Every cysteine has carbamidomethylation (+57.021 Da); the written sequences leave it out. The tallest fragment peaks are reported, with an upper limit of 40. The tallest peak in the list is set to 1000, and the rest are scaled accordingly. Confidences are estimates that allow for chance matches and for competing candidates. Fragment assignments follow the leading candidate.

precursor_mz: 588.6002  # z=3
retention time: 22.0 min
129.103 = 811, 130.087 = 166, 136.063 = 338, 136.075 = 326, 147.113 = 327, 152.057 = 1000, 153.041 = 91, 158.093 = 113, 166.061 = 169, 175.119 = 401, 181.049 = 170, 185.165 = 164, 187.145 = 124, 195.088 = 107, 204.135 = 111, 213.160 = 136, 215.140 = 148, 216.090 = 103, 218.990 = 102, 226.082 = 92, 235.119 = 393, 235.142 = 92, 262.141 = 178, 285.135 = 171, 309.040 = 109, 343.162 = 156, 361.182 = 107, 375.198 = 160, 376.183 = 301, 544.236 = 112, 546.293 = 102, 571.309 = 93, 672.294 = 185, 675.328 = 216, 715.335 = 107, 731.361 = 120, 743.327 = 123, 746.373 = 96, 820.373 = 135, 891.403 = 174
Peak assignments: {"y(1)": 175.119, "y(4)": 546.293, "y(5)": 675.328, "y(6)": 746.373, "b(4)": 544.236, "b(5)": 672.294, "b(6)": 743.327, "y(1)-NH3": 158.093, "a(6)": 715.335}
Leading candidate: REEEQAM[+15.9949]QAEIEER
Probability: 99%
Formula: C69H114N22O30S; Matched intensity: 18%; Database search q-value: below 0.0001; Protein match: DNA-binding protein (hns, B4EXS1); Measured neutral mass: 1762.779 Da; Order taken from the database: R1-E4, M7-Q8, I11-E13

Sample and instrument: Organisms in this study: Candida albicans and Proteus mirabilis HI4320. Experimental condition: strain: HI4320; medium: KBM cell culture medium; treatment: none (unconditioned medium); time: 5 h. The digestion used trypsin. MS instrument: Q Exactive HF.